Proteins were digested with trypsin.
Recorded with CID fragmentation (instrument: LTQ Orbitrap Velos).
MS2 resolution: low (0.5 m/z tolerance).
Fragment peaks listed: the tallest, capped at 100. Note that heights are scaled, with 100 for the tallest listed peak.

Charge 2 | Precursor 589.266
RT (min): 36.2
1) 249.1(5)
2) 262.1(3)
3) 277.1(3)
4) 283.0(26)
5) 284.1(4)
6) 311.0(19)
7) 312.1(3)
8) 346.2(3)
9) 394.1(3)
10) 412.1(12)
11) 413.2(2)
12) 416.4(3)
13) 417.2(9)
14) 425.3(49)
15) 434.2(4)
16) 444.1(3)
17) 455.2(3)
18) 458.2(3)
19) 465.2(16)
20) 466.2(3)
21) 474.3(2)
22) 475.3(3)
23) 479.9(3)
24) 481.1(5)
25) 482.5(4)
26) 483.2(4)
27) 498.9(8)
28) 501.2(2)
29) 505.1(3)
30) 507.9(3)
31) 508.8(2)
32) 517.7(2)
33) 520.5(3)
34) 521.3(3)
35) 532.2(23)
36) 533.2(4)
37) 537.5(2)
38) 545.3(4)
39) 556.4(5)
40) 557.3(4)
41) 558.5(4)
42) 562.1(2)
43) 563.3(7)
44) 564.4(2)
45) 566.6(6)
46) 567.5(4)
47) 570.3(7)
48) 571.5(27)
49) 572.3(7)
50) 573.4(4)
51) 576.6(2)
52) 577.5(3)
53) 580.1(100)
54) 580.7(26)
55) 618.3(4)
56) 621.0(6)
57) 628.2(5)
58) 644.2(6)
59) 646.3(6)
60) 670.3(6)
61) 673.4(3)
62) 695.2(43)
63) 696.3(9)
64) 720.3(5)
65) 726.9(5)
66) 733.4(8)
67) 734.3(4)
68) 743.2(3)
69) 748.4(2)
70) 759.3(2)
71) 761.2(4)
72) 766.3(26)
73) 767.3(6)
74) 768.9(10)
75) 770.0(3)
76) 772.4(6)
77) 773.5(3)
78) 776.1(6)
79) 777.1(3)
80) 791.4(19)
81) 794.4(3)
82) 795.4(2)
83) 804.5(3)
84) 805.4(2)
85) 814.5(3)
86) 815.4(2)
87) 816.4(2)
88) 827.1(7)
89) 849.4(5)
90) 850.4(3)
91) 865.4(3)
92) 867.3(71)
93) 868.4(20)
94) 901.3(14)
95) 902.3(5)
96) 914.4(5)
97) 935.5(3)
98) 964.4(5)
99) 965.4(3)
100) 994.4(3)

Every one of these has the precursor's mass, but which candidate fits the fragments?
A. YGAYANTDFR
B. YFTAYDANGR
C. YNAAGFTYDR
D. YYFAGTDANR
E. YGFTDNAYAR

Selected: B, YFTAYDANGR. b and y ions matched in the spectrum: 3 for A, 13 for B, 1 for C, 5 for D and 3 for E.

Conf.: 0.99
Fragment matches:
m/z 283.0: a2+
m/z 311.0: b2+
m/z 346.2: y3+
m/z 394.1: b3-H2O+
m/z 412.1: b3+
m/z 413.2: b3+ 13C
m/z 417.2: y4+
m/z 425.3: y8-H2O++
m/z 465.2: b4-H2O+
m/z 466.2: b4-H2O+ 13C
m/z 483.2: b4+
m/z 532.2: y5+
m/z 533.2: y5+ 13C
m/z 580.1: prec-H2O++
m/z 628.2: b5-H2O+
m/z 646.3: b5+
m/z 695.2: y6+
m/z 696.3: y6+ 13C
m/z 743.2: b6-H2O+
m/z 761.2: b6+
m/z 766.3: y7+
m/z 767.3: y7+ 13C
m/z 867.3: y8+
m/z 868.4: y8+ 13C